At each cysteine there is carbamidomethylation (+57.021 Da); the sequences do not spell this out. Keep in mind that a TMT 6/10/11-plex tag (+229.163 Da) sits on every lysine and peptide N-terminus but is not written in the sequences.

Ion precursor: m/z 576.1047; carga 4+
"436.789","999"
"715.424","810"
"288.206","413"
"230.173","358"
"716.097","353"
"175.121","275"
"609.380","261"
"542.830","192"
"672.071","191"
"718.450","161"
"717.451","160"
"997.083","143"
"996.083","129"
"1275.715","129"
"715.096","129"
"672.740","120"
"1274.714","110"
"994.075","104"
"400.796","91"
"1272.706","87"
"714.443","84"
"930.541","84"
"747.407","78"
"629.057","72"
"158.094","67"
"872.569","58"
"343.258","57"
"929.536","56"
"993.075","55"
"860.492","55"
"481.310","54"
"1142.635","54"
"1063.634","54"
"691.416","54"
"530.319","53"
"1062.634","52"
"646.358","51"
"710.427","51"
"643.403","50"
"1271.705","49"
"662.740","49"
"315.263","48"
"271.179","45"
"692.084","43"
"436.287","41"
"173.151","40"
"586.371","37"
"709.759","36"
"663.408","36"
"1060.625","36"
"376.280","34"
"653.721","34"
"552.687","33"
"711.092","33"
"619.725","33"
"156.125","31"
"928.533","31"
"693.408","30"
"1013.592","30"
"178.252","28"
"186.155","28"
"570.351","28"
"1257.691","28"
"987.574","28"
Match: LGKDPDKLTTQELR
Reliability: 0.99
Molecular formula: C93[13C]12H180N23[15N]3O30
Share of listed intensity explained: 59%
Bond coverage: 10 of 13
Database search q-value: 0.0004
Protein match: nitrite reductase (cytochrome; ammonia-forming) (Dhaf_4234, B8FUH1)
Protein positions: 175-188
Protein's organism: Desulfitobacterium hafniense
Measured neutral mass: 2300.390 Da
Identified fragments: 158.094 = y1-17; 175.121 = y1; 230.173 = intact tag; 271.179 = y2-17; 288.206 = y2; 315.263 = a1; 343.258 = b1; 436.789 = b4^2; 481.310 = b7^3; 530.319 = int GKD; 542.830 = b6^2; 552.687 = b9^3; 570.351 = int KDP; 586.371 = b10^3; 609.380 = y8^2; 629.057 = b11^3; 646.358 = y5; 653.721 = y13^3; 672.071 = b12^3; 715.424 = y10^2; 747.407 = y6; 860.492 = y7; 872.569 = b4

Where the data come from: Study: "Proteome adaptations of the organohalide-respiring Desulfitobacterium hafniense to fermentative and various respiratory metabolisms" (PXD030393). Sample: Desulfitobacterium hafniense DCB-2. Sample conditions: strain: DCB-2; material: cells; extract: OFF-Gel peptide fraction; fraction: 06. Digest: trypsin. Acquisition details: instrument Orbitrap Fusion Lumos, fragmentation HCD.